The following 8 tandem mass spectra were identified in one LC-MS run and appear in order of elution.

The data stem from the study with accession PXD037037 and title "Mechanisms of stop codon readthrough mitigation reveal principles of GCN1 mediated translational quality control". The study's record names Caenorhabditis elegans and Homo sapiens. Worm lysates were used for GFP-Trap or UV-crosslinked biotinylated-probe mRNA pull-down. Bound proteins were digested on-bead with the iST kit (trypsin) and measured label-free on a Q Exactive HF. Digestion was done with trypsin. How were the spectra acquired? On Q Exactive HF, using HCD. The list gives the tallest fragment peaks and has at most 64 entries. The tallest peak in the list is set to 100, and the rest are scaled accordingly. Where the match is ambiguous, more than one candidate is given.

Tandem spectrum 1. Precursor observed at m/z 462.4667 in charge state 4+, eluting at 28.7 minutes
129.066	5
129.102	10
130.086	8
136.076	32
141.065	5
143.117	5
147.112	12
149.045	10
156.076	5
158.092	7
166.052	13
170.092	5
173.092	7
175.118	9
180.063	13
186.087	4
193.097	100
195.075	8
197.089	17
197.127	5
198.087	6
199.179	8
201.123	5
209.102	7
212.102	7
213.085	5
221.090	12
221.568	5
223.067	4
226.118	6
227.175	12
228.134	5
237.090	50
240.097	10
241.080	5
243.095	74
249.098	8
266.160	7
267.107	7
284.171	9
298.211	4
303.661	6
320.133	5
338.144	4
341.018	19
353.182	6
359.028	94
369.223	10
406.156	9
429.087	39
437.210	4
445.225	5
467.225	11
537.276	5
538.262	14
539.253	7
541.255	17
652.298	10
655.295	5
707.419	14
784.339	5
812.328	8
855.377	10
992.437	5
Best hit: QEINAAVEHAENPC[Carbamidomethyl]HK, 90%
Modifications: carbamidomethylation on C14
Formula: C76H119N25O27S
Calculated mass: 1845.8428 Da
Share of listed intensity explained: 16%
Source protein: TBC1 domain family member 31 (TBC1D31, Q96DN5)
Observed mass: 1845.838 Da
Peak annotations:
- y(1)-H2O+, 129.102
- y(1)-NH3+, 130.086
- y(1)+, 147.112
- b(2)-H2O+, 240.097
- b(2)-NH3+, 241.080
- y(2)-H2O+, 266.160
- y(2)+, 284.171
- b(3)-H2O+, 353.182
- b(4)-H2O+, 467.225
- b(5)-H2O+, 538.262
- y(4)+, 541.255
- y(5)+, 655.295
- y(6)+, 784.339
- y(7)+, 855.377
- y(8)+, 992.437

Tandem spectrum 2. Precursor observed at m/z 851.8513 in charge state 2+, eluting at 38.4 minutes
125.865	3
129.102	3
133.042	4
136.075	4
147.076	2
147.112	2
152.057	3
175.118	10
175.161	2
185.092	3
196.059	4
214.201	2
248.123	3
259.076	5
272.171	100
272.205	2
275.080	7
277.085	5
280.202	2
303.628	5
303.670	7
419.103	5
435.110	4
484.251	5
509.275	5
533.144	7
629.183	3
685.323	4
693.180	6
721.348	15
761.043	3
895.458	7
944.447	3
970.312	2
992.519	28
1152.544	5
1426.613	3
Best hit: EM[Oxidation]C[Carbamidomethyl]NC[Carbamidomethyl]PPLSNPDPR, 99%
Modifications: oxidation on M2, carbamidomethylation on C3 and carbamidomethylation on C5
Formula: C67H107N21O25S3
Calculated mass: 1701.6909 Da
Share of listed intensity explained: 72%
Source protein: Metalloendopeptidase OMA1, mitochondrial (OMA1, Q96E52)
Observed mass: 1701.688 Da
Peak annotations:
- immonium C(cam), 133.042
- y(1)+, 175.118
- b(2)-H2O+, 259.076
- y(2)+, 272.171
- internal C[Carbamidomethyl]N, 275.080
- b(2)+, 277.085
- b(3)-H2O+, 419.103
- internal C[Carbamidomethyl]NC[Carbamidomethyl], 435.110
- y(4)+, 484.251
- b(4)-H2O+, 533.144
- y(6)+, 685.323
- b(5)-H2O+, 693.180
- y(8)+, 895.458
- y(9)+, 992.519
- y(10)+, 1152.544
- y(12)+, 1426.613

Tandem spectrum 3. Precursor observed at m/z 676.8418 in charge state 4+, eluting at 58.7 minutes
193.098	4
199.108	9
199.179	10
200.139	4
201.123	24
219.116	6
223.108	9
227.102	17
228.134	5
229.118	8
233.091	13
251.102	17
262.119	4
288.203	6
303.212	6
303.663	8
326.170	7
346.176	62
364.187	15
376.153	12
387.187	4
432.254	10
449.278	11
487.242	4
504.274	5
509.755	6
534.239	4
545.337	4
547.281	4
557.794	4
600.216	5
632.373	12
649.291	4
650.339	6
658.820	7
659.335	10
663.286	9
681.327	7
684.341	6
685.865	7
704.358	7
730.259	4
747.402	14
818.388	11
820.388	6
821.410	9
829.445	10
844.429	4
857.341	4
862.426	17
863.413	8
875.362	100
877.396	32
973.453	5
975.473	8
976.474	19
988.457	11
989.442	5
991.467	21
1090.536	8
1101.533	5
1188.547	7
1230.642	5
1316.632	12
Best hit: NPDRPTHLSLVSAPEVEDDSLERK, 99%
Modifications: none
Formula: C114H186N34O42
Calculated mass: 2703.3464 Da
Share of listed intensity explained: 27%
Source protein: ATP-dependent RNA helicase DHX8 (DHX8, Q14562)
Observed mass: 2703.338 Da
Peak annotations:
- y(2)+, 303.212
- internal PEV, 326.170
- y(9)+++, 364.187
- y(3)+, 432.254
- y(8)-H2O++, 487.242
- b(9)++, 509.755
- y(4)+, 545.337
- b(10)-NH3++, 557.794
- y(5)+, 632.373
- b(12)-H2O++, 650.339
- y(11)++, 658.820
- b(6)+, 681.327
- b(13)-H2O++, 685.865
- y(6)+, 747.402
- b(7)+, 818.388
- y(7)-H2O+, 844.429
- y(7)+, 862.426
- y(8)-H2O+, 973.453
- y(8)+, 991.467
- y(9)+, 1090.536
- b(11)+, 1230.642
- y(11)+, 1316.632

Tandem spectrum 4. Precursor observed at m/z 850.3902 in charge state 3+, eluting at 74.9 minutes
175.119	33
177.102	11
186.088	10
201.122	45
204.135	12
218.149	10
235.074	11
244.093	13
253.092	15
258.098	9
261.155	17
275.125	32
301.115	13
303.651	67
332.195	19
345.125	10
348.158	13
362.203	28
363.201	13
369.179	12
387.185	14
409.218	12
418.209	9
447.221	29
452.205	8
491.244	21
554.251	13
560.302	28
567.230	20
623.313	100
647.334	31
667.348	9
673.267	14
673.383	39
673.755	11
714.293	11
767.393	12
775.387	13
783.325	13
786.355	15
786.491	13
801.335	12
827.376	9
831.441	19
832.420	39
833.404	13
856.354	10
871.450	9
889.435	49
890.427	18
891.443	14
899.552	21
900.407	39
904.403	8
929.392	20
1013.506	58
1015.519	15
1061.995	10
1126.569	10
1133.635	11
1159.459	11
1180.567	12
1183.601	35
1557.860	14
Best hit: HHYESFQDDEGASM[Oxidation]LILLDNAK, 99%
Modifications: oxidation on M14
Formula: C110H165N29O39S
Calculated mass: 2548.1540 Da
Share of listed intensity explained: 27%
Source protein: Glycosaminoglycan xylosylkinase (FAM20B, O75063)
Observed mass: 2548.149 Da
Peak annotations:
- y(2)-NH3+, 201.122
- y(2)+, 218.149
- b(2)+, 275.125
- internal DNA, 301.115
- y(3)+, 332.195
- internal SM[Oxidation]L, 348.158
- y(4)+, 447.221
- y(5)+, 560.302
- b(4)+, 567.230
- b(11)++, 673.267
- y(6)+, 673.383
- b(6)-H2O+, 783.325
- b(6)+, 801.335
- y(8)+, 899.552
- b(7)+, 929.392
- y(10)+, 1133.635
- b(9)+, 1159.459

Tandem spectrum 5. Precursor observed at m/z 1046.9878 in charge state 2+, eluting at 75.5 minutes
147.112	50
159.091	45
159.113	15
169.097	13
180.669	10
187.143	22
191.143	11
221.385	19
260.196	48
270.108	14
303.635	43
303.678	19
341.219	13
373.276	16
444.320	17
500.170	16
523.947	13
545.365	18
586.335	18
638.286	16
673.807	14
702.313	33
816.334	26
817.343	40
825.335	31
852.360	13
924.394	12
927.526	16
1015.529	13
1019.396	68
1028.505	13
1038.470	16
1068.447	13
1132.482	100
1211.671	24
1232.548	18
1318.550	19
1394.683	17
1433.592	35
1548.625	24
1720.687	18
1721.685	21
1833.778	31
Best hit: RGTGQSDDSDIWDDTALIK, 99%
Modifications: none
Formula: C87H137N25O35
Calculated mass: 2091.9709 Da
Share of listed intensity explained: 63%
Source protein: Survival motor neuron protein (SMN1, Q16637)
Observed mass: 2091.961 Da
Peak annotations:
- y(1)+, 147.112
- immonium W, 159.091
- y(2)+, 260.196
- y(3)+, 373.276
- y(4)+, 444.320
- y(5)+, 545.365
- b(7)+, 702.313
- b(15)-H2O++, 816.334
- b(8)+, 817.343
- b(15)++, 825.335
- b(10)+, 1019.396
- p-NH3++, 1038.470
- b(11)+, 1132.482
- b(12)+, 1318.550
- b(13)+, 1433.592
- b(14)+, 1548.625
- b(16)+, 1720.687
- b(16)+ isotope, 1721.685
- b(17)+, 1833.778

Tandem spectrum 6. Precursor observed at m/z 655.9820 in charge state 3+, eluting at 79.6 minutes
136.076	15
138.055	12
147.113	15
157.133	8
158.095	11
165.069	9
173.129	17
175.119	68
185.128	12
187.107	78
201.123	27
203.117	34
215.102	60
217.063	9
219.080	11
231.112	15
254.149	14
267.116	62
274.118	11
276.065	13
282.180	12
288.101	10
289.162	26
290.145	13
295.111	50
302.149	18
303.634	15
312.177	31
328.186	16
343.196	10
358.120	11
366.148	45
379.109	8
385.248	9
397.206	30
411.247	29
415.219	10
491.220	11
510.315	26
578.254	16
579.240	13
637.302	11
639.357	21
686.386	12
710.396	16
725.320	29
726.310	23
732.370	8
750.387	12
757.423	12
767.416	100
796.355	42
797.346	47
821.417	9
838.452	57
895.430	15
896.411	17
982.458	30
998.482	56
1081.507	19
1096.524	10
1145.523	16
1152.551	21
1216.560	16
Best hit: M[Oxidation]FAASLLAM[Oxidation]C[Carbamidomethyl]AGAEVVHR, 99%
Modifications: oxidation on M1, oxidation on M9 and carbamidomethylation on C10
Formula: C83H136N24O25S3
Calculated mass: 1964.9271 Da
Share of listed intensity explained: 56%
Source protein: Ubiquinol-cytochrome c reductase complex assembly factor 6 (UQCC6, Q69YU5)
Observed mass: 1964.924 Da
Peak annotations:
- internal LA-CO, 157.133
- y(1)-NH3+, 158.095
- internal SL-CO, 173.129
- y(1)+, 175.119
- internal LA, 185.128
- internal SL, 201.123
- internal AM[Oxidation], 219.080
- b(2)-CH4SO+, 231.112
- a(2)+, 267.116
- b(2)+, 295.111
- b(3)-CH4SO+, 302.149
- y(2)+, 312.177
- internal EVV, 328.186
- internal AASL, 343.196
- b(3)+, 366.148
- internal AM[Oxidation]C[Carbamidomethyl], 379.109
- y(3)+, 411.247
- y(4)+, 510.315
- b(6)+, 637.302
- y(5)+, 639.357
- b(7)-CH4SO+, 686.386
- y(6)+, 710.396
- b(7)-H2O+, 732.370
- b(7)+, 750.387
- b(8)-CH4SO+, 757.423
- y(7)+, 767.416
- b(8)+, 821.417
- y(8)+, 838.452
- b(17)++, 896.411
- y(9)+, 998.482
- y(10)+, 1145.523
- y(11)-CH4SO+, 1152.551
- y(11)+, 1216.560

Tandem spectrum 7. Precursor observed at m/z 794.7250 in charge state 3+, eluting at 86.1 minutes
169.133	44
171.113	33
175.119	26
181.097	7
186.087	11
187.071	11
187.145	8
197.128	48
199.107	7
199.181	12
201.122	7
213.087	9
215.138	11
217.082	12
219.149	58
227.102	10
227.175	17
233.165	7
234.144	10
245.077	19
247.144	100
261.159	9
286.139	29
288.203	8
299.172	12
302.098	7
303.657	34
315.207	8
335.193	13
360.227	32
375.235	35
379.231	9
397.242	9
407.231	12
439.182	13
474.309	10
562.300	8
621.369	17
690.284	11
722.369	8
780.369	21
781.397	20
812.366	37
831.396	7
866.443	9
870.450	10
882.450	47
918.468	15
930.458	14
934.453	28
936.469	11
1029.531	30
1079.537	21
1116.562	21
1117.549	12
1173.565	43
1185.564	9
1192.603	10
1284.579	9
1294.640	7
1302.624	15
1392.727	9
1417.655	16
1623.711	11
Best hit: VFLLGQTPPEDNHPDLSDM[Oxidation]LK, 90%
Modifications: oxidation on M19
Formula: C105H164N26O35S
Calculated mass: 2381.1573 Da
Share of listed intensity explained: 30%
Source protein: N-acetyllactosaminide beta-1,3-N-acetylglucosaminyltransferase 2 (B3GNT2, Q9NY97)
Observed mass: 2381.153 Da
Peak annotations:
- a(2)+, 219.149
- b(2)+, 247.144
- internal LGQ, 299.172
- b(3)+, 360.227
- y(3)+, 407.231
- internal PPED, 439.182
- internal PPEDNH, 690.284
- y(6)+, 722.369
- y(14)-CH4SO++, 780.369
- y(14)++, 812.366
- y(8)-CH4SO+, 870.450
- y(8)+, 934.453
- y(10)+, 1185.564
- b(12)-NH3+, 1294.640

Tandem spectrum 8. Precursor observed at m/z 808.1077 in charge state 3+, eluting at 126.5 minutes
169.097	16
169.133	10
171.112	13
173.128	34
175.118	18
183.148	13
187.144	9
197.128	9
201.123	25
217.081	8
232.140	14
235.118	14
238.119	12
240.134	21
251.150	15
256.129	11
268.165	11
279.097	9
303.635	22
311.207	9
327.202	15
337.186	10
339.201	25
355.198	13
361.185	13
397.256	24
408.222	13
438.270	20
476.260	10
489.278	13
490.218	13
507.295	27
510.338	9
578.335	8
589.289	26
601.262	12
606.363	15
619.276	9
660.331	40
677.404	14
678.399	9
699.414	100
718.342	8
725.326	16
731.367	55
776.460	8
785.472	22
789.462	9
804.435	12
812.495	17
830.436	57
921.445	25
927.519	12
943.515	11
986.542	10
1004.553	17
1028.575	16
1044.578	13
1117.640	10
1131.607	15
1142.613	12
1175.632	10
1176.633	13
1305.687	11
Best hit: SLLPHQISQIYDELFQIHLK, 90%
Modifications: none
Formula: C113H176N28O31
Calculated mass: 2421.3056 Da
Share of listed intensity explained: 16%
Source protein: Coiled-coil domain-containing protein 138 (CCDC138, Q96M89)
Observed mass: 2421.301 Da
Peak annotations:
- a(2)+, 173.128
- b(2)+, 201.123
- y(3)+, 397.256
- y(4)+, 510.338
- y(6)+, 785.472
- b(7)+, 789.462
- b(9)-H2O+, 986.542
- b(9)+, 1004.553
- b(10)+, 1117.640
- y(9)+, 1142.613
- y(10)+, 1305.687
Another precursor seems to contribute: TASEMVLADDNFSTIVAAVEEGR (3+), giving y(1)+ 175.118, y(2)+ 232.140, y(3)+ 361.185, b(6)+ 619.276, y(6)+ 660.331, y(7)+ 731.367, y(8)+ 830.436, y(9)+ 943.515, y(11)+ 1131.607